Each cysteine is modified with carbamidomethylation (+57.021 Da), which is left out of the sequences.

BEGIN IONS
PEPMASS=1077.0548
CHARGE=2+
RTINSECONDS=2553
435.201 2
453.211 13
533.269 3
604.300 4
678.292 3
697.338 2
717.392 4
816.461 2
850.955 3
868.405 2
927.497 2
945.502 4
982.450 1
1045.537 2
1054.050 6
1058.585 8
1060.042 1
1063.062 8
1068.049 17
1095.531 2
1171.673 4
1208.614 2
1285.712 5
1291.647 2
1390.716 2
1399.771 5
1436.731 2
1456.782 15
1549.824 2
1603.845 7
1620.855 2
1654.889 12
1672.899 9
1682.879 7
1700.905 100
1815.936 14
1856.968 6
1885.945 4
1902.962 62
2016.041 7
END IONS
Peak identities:
mz,ion
435.201,b(4)-H2O
453.211,b(4)
533.269,y(5)
604.300,y(6)
697.338,b(6)
717.392,y(7)
816.461,y(8)
850.955,y(16)++
868.405,b(8)
927.497,y(9)-H2O
945.502,y(9)
982.450,b(9)
1058.585,y(10)
1068.049,prec-H2O++
1095.531,b(10)
1171.673,y(11)
1208.614,b(11)
1285.712,y(12)
1399.771,y(13)
1436.731,b(13)
1456.782,y(14)
1549.824,b(14)
1603.845,y(15)
1620.855,b(15)
1682.879,y(16)-H2O
1700.905,y(16)
1815.936,y(17)
1885.945,y(18)-NH3
1902.962,y(18)
2016.041,y(19)
Candidate sequences:
  HLSDPFGNNLLT(fo)VIAGTAER: 90%
Calculated mass: 2152.0913 Da
Mass error: +1.7 ppm
Explained intensity: 86%
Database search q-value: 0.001
Neutral mass: 2152.095 Da

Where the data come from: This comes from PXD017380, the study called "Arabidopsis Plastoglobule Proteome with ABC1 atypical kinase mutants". The biological material was derived from Arabidopsis thaliana. Sample details: strain: Col-0; time: 2.5 weeks growth; medium: soil, 16 hour photoperiod. enzyme=trypsin. Recorded on Q Exactive.